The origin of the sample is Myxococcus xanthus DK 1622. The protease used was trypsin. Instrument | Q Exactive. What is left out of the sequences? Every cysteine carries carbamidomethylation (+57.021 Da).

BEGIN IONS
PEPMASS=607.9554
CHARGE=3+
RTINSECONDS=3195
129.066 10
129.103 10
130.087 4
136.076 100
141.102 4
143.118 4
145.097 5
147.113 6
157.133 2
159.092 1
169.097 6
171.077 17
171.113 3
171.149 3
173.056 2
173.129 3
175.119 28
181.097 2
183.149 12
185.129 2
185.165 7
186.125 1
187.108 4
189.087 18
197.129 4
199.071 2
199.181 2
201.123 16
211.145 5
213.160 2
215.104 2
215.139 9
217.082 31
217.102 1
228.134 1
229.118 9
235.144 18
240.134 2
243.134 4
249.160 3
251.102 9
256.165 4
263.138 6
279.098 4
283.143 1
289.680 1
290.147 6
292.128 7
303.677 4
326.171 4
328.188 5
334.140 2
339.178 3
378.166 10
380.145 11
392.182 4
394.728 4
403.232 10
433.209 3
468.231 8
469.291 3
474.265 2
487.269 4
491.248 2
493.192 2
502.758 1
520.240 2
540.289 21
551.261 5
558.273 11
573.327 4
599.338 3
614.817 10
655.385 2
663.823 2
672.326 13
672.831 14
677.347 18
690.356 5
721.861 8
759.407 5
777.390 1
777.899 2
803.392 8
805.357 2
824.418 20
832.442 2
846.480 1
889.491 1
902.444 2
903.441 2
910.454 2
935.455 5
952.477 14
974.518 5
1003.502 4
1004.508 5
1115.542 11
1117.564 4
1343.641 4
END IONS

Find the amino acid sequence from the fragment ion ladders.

Precursor m/z 607.9554 at 3+ works out to 1820.844 Da neutral mass.

y-ion ladder, read starting at the C-terminus, from H2O plus a proton (19.018):
y1 175.119: +156.101 = R
y2 290.147: +115.028 = D
y3 403.232: +113.085 = L/I
y4 540.289: +137.057 = H
y5 677.347: +137.058 = H
y6 824.418: +147.071 = F
y7 952.477: +128.059 = Q
y8 1115.542: +163.065 = Y
y10 1343.641: +228.099 = possibly D + L/I, or E + V, or M + P, or N + N (order not shown)
MH+ minus the last y ion: 478.21 = residues left unassigned

The b-ion series, read from the N-terminus, with a start of 1.007 (one proton):
b2 217.082: +216.075 = possibly D + T, or E + S (order not shown)
b3 380.145: +163.063 = Y

Across the two ladders, b 380.145 to the complement of y 1343.641: 99.07 = V

Combined: <216.075>YV<228.099>YQFHHLDR. These steps give only the mass of each gap. Read L as L or I.

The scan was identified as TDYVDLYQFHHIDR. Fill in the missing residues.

216.075 = TD (calculated 216.075)
228.099 = DL (calculated 228.111)
Total: 1820.848 Da calculated, 1820.844 Da from the precursor.

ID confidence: confident, 99%
Ions assigned:
136.076: imm. Y
217.082: b2+
175.119: y1+
540.289: y4+
824.418: y6+
189.087: a2+
677.347: y5+
235.144: int YV-CO
201.123: int DL-CO
672.831: y10++ isotope
952.477: y7+
672.326: y10++
558.273: y8++
1115.542: y8+
380.145: b3+
614.817: y9++
378.166: int DYV
403.232: y3+
251.102: int DY-CO
229.118: int DL
721.861: y11++
803.392: y12++
468.231: y7-NH3++
292.128: int YQ
290.147: y2+
263.138: int YV
935.455: y7-NH3+
328.188: int VDL
1343.641: y10+
187.108: int VD-CO
392.182: int DLY
279.098: int DY
339.178: y5++
663.823: y10-NH3++
215.104: int VD
199.071: b2-H2O+
491.248: int YVDL
493.192: int DYVD
520.240: int DLYQ